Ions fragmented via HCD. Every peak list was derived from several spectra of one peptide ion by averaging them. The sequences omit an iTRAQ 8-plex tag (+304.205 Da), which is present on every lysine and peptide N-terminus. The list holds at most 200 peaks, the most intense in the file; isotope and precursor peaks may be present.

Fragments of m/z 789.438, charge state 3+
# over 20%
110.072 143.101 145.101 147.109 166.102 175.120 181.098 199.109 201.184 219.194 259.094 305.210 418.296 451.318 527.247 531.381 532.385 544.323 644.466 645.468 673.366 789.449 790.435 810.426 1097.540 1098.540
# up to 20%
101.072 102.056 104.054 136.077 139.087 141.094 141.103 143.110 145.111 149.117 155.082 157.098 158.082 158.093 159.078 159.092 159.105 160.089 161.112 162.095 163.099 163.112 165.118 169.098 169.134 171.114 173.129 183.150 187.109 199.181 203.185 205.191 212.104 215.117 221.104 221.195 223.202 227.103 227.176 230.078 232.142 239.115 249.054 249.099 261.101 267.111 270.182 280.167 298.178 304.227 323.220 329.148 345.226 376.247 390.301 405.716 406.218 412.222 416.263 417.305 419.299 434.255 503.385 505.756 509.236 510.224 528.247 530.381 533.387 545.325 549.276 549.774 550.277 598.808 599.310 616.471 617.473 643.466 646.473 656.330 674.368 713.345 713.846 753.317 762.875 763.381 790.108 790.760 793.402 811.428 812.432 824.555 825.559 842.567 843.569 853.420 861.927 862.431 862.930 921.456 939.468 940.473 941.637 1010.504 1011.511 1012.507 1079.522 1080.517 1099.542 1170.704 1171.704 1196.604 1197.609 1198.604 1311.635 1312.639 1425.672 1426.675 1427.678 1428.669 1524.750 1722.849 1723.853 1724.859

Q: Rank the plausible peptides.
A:
- ILIPTVNDVSAEHEQALGR (prob. 0.99)

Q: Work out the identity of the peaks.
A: 101.072 is imm Q; 102.056 is imm E; 110.072 is imm H; 158.093 is y1-NH3; 159.078 is internal SA; 169.098 is internal VS-H2O; 171.114 is internal LG; 175.120 is y1; 181.098 is internal PT-H2O; 187.109 is internal VS; 199.109 is internal PT; 199.181 is internal LI-CO; 215.117 is y2-NH3; 227.176 is internal LI; 230.078 is internal ND; 232.142 is y2; 239.115 is internal EH-CO; 249.099 is internal EH-H2O; 267.111 is internal EH; 280.167 is internal PTV-H2O; 298.178 is internal PTV; 305.210 is tag ion; 329.148 is internal VND; 345.226 is y3; 390.301 is a1; 405.716 is y7²⁺; 406.218 is y7²⁺ iso1; 412.222 is internal PTVN; 416.263 is y4; 418.296 is b1; 419.299 is b1 iso1; 503.385 is a2; 505.756 is y9²⁺; 527.247 is internal PTVND; 528.247 is internal PTVND iso1; 531.381 is b2; 532.385 is b2 iso1; 533.387 is b2 iso2; 544.323 is y5; 545.325 is y5 iso1; 549.276 is y10²⁺; 549.774 is y10²⁺ iso1; 550.277 is y10²⁺ iso2; 598.808 is y11²⁺; 599.310 is y11²⁺ iso1; 616.471 is a3; 617.473 is a3 iso1; 644.466 is b3; 645.468 is b3 iso1; 646.473 is b3 iso2; 673.366 is y6; 674.368 is y6 iso1; 713.345 is y13²⁺; 713.846 is y13²⁺ iso1; 762.875 is y14²⁺; 763.381 is y14²⁺ iso1; 789.449 is p³⁺; 793.402 is y7-NH3; 810.426 is y7; 811.428 is y7 iso1; 812.432 is y7 iso2; 824.555 is b5-H2O; 825.559 is b5-H2O iso1; 842.567 is b5; 843.569 is b5 iso1; 853.420 is y16-NH3²⁺; 861.927 is y16²⁺; 862.431 is y16²⁺ iso1; 862.930 is y16²⁺ iso2; 921.456 is y8-H2O; 939.468 is y8; 940.473 is y8 iso1; 941.637 is b6; 1010.504 is y9; 1011.511 is y9 iso1; 1012.507 is y9 iso2; 1079.522 is y10-H2O; 1080.517 is y10-NH3; 1097.540 is y10; 1098.540 is y10 iso1; 1099.542 is y10 iso2; 1170.704 is b8; 1171.704 is b8 iso1; 1196.604 is y11; 1197.609 is y11 iso1; 1198.604 is y11 iso2; 1311.635 is y12; 1312.639 is y12 iso1; 1425.672 is y13; 1426.675 is y13 iso1; 1427.678 is y13 iso2; 1428.669 is y13 iso3; 1524.750 is y14; 1722.849 is y16; 1723.853 is y16 iso1; 1724.859 is y16 iso2

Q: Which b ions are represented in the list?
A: b1, b2, b3, b5, b6 and b8.

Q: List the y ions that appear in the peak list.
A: y1, y2, y3, y4, y5, y6, y7, y8, y9, y10, y11, y12, y13, y14 and y16.

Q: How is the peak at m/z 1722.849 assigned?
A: The m/z 1722.849 peak is y16, meaning the last 16 residues (PTVNDVSAEHEQALGR), charge 1+.

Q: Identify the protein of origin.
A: Purine nucleoside phosphoramidase (hinT, P0ACE7), residues 46 to 64.